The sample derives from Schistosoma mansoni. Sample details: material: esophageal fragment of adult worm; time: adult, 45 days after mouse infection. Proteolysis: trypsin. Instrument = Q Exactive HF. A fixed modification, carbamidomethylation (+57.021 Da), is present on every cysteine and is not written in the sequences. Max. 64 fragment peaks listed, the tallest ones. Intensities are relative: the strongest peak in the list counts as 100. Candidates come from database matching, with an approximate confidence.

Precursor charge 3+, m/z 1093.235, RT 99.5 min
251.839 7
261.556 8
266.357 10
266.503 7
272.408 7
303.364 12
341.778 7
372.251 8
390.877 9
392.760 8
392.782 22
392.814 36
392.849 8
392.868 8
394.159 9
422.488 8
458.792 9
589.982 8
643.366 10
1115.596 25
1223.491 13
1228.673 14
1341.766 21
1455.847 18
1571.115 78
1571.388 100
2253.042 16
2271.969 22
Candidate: TLVDSLASETSGDFESALLLILNTCLNRPK (prob. 0.60)
Explained peaks: 1115.60 -> y9, 1228.67 -> y10, 1341.77 -> y11